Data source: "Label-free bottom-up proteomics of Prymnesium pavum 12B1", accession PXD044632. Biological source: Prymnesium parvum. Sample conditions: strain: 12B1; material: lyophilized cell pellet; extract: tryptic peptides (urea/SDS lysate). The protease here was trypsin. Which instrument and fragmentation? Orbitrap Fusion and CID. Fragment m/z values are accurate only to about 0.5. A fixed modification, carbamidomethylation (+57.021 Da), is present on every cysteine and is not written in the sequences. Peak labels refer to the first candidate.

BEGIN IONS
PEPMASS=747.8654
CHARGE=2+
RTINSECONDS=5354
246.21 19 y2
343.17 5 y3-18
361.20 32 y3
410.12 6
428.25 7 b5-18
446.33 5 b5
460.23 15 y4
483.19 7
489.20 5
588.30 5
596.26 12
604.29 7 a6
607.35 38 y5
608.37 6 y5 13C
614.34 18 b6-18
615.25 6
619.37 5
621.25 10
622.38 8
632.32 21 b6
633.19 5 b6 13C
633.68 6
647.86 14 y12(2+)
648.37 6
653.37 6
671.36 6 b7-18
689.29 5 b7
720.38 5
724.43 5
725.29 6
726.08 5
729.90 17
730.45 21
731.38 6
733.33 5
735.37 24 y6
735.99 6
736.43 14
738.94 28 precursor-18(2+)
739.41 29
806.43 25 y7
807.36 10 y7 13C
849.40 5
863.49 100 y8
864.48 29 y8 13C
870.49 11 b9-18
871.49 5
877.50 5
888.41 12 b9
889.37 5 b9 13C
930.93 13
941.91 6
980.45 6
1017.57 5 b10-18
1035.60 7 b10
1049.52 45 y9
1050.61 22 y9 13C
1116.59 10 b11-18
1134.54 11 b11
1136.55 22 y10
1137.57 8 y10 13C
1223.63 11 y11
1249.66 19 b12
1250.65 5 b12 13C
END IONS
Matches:
  LSASSWGAQFVDAR (confidence 0.99)
Calculated monoisotopic mass: 1493.7263 Da
Error: -6.7 ppm
Intensity explained: 72%
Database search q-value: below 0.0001
Protein match: PH domain-containing protein (AB1Y20_012055, A0AB34IN20)
Taxon: Prymnesium parvum
Neutral mass: 1493.716 Da
Order not fixed by the main ion series: L1-S2, A13-R14